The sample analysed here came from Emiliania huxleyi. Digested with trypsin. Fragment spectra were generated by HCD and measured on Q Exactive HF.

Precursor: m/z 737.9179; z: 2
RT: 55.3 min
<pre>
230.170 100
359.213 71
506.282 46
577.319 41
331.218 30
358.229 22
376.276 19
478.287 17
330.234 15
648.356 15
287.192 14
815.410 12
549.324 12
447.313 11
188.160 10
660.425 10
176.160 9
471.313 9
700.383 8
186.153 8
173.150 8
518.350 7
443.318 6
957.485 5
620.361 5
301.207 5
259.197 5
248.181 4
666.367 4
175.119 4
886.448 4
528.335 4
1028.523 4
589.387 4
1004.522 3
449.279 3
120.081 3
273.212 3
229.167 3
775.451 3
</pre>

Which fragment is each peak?
- 376.276: y1 +K[TMT6plex]
- 447.313: y2 +A
- 518.350: y3 +A
- 589.387: y4 +A
- 660.425: y5 +A
- 775.451: y6 +D
- 1004.522: y9 +GGD
- 287.192: b1 +[TMT6plex]-G
- 358.229: b2 +A
- 471.313: b3 +L
- 528.335: b4 +G
- 700.383: b6 +GD
- 815.410: b7 +D
- 886.448: b8 +A
- 957.485: b9 +A
- 1028.523: b10 +A
- 259.197: a1
- 330.234: a2
- 443.318: a3
- 230.170: intact tag

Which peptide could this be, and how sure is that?
- [TMT6plex]-GALGGDDAAAAK[TMT6plex] (confident)

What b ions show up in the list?
b1, b2, b3, b4, b6, b7, b8, b9 and b10.